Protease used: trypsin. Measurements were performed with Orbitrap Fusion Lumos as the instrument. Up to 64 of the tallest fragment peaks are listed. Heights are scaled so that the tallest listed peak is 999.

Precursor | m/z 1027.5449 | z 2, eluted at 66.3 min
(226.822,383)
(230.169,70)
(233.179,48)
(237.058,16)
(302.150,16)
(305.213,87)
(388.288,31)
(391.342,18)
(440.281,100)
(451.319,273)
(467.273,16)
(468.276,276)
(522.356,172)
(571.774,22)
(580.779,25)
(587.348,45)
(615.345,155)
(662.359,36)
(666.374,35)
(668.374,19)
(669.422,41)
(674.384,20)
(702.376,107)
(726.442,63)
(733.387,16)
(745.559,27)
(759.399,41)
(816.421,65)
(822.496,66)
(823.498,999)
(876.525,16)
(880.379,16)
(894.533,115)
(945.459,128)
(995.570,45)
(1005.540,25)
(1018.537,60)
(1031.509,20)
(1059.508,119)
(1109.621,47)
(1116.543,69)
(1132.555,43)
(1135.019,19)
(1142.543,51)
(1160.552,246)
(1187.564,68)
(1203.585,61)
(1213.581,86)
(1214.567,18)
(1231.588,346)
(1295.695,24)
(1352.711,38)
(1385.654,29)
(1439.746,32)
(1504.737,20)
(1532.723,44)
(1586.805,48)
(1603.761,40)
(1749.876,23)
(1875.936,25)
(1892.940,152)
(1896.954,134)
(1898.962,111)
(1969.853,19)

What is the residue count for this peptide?
14 residues in total.

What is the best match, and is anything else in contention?
[TMTpro]-YFSGGENTAPGFAK[TMTpro] (99%)

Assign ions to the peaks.
302.150: internal-PGF, 305.213: intact tag, 440.281: a1, 451.319: y1, 468.276: b1, 522.356: y2, 587.348: a2, 615.345: b2, 669.422: y3, 674.384: a3, 702.376: b3, 726.442: y4, 759.399: b4, 816.421: b5, 823.498: y5, 894.533: y6, 945.459: b6, 995.570: y7, 1018.537: prec-H2O++, 1031.509: a7, 1059.508: b7, 1109.621: y8, 1132.555: a8, 1142.543: b8-H2O, 1160.552: b8, 1203.585: a9, 1213.581: b9-H2O, 1214.567: b9-NH3, 1231.588: b9, 1295.695: y10, 1352.711: y11, 1385.654: b11, 1439.746: y12, 1504.737: a12, 1532.723: b12, 1586.805: y13, 1603.761: b13

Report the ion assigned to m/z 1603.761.
The identity of the m/z 1603.761 peak is b13: the first 13 residues (YFSGGENTAPGFA), charge 1+.

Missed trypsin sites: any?
No, none.

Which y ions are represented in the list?
y1, y2, y3, y4, y5, y6, y7, y8, y10, y11, y12 and y13.

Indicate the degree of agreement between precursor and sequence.
The calculated m/z equals 1027.5456; accordingly, the error equals -0.7 ppm.